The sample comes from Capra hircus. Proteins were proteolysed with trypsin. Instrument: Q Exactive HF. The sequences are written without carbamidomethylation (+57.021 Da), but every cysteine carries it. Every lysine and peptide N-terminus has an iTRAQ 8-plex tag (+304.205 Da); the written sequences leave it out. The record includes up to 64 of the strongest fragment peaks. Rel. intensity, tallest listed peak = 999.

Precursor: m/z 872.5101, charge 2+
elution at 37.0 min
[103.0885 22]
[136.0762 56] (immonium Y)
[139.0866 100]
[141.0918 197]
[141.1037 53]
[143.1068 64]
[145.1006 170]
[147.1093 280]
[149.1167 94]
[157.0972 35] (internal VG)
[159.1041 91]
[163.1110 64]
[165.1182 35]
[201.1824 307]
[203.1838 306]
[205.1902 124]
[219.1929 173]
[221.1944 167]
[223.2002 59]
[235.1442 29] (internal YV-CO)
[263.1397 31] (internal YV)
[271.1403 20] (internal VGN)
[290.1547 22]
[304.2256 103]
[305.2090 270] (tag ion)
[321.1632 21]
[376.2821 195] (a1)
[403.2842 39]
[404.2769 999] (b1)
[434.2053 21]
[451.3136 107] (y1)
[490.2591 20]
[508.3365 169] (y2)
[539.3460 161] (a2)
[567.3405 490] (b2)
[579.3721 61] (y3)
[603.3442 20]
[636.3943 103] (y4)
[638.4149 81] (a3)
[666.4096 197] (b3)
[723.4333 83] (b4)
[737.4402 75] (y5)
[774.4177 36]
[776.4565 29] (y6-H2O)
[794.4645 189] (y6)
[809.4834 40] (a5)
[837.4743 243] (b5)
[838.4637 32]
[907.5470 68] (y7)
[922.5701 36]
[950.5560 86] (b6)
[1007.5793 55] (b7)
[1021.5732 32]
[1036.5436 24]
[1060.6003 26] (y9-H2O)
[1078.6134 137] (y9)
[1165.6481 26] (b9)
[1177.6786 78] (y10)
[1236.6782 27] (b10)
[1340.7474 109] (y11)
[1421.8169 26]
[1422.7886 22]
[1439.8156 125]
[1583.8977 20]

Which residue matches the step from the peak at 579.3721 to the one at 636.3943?
The gap equals 57.0222 and corresponds to glycine (G), which has a residue mass of 57.0215.

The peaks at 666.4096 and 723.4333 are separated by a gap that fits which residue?
Subtraction gives 57.0237, which matches the residue mass of glycine (G) (57.0215).

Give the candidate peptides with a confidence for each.
VYVGNLGTGAGK (0.99)